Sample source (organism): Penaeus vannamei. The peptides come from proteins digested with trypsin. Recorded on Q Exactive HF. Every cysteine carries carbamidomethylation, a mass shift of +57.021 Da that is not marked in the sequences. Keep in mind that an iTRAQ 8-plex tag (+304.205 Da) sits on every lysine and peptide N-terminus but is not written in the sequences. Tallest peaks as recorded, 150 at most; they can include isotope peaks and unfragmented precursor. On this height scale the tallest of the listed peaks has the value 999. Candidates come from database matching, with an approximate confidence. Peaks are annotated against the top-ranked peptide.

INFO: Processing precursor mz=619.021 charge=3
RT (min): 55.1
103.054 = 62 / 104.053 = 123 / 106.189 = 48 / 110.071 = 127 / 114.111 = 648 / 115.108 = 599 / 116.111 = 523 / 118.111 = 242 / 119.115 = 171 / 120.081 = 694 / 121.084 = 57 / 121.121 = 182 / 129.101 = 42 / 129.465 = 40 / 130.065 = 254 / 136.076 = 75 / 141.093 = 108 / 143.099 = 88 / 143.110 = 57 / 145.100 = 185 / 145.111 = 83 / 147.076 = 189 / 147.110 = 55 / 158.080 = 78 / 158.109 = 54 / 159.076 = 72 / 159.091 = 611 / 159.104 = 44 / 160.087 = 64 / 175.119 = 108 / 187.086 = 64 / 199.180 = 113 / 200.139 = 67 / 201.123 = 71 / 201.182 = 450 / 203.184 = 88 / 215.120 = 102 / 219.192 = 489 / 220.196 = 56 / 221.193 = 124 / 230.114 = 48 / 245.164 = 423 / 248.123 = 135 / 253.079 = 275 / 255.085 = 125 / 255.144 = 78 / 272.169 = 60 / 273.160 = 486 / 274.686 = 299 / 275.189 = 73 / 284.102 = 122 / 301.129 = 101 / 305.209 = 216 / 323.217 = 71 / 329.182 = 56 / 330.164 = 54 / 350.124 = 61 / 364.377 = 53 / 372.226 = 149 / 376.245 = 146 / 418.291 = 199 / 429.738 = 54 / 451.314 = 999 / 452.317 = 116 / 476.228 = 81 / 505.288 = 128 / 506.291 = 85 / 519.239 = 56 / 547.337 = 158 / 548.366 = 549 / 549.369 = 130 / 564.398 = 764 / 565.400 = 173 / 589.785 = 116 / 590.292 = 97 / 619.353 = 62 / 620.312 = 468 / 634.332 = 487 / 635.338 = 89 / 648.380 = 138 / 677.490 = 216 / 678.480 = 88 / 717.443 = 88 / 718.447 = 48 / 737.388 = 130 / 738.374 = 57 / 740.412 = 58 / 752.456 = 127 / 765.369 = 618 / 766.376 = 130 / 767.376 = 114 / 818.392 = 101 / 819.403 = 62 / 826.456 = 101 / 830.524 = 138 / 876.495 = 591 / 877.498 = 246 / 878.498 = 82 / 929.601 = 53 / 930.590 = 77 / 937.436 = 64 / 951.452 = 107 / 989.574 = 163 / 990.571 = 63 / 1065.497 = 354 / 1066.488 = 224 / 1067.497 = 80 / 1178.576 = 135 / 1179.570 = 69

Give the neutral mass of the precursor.
1854.041 Da, the result of (m/z minus 1.00728) times 3.

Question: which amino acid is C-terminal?
Lysine, symbol K.

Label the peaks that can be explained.
451.31 is y1 | 564.40 is y2 | 677.49 is y3 | 740.41 is y9 2+ | 376.25 is b1 | 505.29 is b2 | 634.33 is b3 | 765.37 is b4 | 951.45 is b5 | 1065.50 is b6 | 1178.58 is b7 | 104.05 is imm(M) | 159.09 is imm(W) | 305.21 is tag ion | 114.11 is reporter | 115.11 is reporter | 116.11 is reporter | 118.11 is reporter | 119.12 is reporter | 121.12 is reporter | 452.32 is y1 isotope | 506.29 is b2 isotope | 565.40 is y2 isotope | 635.34 is b3 isotope | 766.38 is b4 isotope | 767.38 is b4 2nd isotope | 1179.57 is b7 isotope

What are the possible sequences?
AEEMWNLIIK (confident)

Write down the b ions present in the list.
b1, b2, b3, b4, b5, b6 and b7.

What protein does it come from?
Putative troponin T, skeletal muscle isoform X3 (C7M84_015491, A0A423SQN7), residues 169 to 178.